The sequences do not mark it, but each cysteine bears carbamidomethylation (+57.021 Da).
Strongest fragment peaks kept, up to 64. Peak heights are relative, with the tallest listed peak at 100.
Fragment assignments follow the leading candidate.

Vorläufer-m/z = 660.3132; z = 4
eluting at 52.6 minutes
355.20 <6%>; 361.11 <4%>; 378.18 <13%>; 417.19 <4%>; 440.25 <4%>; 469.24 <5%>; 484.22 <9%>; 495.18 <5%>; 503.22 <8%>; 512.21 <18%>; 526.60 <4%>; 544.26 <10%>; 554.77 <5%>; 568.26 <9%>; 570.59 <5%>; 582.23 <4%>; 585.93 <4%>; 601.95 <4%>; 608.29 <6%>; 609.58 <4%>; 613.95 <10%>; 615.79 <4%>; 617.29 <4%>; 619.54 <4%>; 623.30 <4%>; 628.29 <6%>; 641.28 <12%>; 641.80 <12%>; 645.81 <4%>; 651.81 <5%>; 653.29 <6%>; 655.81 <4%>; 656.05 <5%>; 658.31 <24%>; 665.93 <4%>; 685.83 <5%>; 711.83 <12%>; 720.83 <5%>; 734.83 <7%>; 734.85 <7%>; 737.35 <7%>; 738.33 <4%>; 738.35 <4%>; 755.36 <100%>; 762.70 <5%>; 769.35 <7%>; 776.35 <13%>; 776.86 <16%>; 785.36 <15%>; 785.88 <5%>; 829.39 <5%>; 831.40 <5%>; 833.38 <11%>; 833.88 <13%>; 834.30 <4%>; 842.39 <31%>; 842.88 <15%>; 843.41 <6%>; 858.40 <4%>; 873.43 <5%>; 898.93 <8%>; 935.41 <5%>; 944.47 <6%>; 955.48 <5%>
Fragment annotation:
y(6): 544.26
y(7): 658.31
y(8): 755.36
y(8)++: 378.18
y(9): 842.39
y(10): 955.48
b(9): 935.41
b(11)++: 568.26
b(12)++: 641.80
b(13)++: 734.83
b(14)++: 785.36
b(16)++: 898.93
y(3)-H2O: 355.20
y(5)-H2O: 469.24
y(7)-NH3: 641.28
y(8)-H2O: 737.35
y(8)-NH3: 738.35
y(16)-H2O++: 843.41
b(10)-NH3++: 503.22
b(14)-H2O++: 776.35
b(14)-NH3++: 776.86
b(15)-H2O++: 833.38
b(15)-NH3++: 833.88
precursor-H2O++++: 655.81
precursor-NH3++++: 656.05
internal PNGGGE: 512.21
Peptide call: FN(+0.98)GGGHINHSIFWTNLSPNGGGEPK
Certainty: moderate
Alternatives: FNGGGHIN(+0.98)HSIFWTNLSPNGGGEPK (very weak)
Neutral mass: 2637.224 Da

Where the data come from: The biological source of the sample is Homo sapiens. Sample conditions: material: esophagogastric junction tissue. The protease used was trypsin. MS instrument: autoflex.